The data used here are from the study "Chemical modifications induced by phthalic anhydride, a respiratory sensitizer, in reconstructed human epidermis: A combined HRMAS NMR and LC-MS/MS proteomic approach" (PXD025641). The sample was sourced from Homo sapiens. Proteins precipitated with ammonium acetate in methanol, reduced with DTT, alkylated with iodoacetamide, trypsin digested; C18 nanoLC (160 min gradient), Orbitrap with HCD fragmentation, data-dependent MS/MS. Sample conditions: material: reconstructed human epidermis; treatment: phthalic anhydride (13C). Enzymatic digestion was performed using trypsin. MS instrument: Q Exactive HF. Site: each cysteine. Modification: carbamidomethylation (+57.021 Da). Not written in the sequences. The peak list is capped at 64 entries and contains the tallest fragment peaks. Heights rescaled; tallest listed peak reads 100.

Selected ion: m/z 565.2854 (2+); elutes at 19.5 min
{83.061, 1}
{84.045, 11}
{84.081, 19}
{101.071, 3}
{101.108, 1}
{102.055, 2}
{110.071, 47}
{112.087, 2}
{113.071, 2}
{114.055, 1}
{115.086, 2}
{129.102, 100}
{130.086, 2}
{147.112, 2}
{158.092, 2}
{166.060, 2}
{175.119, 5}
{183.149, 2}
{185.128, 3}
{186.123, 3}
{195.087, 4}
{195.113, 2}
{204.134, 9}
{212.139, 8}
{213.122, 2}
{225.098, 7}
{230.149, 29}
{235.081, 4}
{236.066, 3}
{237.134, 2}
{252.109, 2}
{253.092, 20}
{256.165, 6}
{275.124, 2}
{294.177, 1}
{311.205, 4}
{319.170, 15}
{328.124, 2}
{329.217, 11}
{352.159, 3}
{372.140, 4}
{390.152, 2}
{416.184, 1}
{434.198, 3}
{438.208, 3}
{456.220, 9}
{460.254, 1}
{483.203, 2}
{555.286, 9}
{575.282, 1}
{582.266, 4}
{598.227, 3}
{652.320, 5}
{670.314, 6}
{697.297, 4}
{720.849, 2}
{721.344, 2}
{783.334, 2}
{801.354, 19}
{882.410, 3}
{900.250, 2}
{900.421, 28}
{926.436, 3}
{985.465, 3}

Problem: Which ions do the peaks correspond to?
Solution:
- 147.112: y1
- 204.134: y2
- 456.220: y4
- 555.286: y5
- 670.314: y6
- 801.354: y7
- 900.421: y8
- 230.149: b2
- 329.217: b3
- 460.254: b4
- 575.282: b5
- 926.436: b8
- 129.102: y1-H2O
- 130.086: y1-NH3
- 186.123: y2-H2O
- 438.208: y4-H2O
- 783.334: y7-H2O
- 882.410: y8-H2O
- 212.139: b2-H2O
- 213.122: b2-NH3
- 311.205: b3-H2O
- 225.098: internal-HD-CO
- 237.134: internal-VH
- 253.092: internal-HD
- 352.159: internal-DVH
- 483.203: internal-MDVH
- 84.081: imm. K-NH3
- 101.108: imm. K
- 110.071: imm. H

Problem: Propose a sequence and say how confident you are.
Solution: TKVMDVHDGK
P(correct): 0.99
Also possible: none close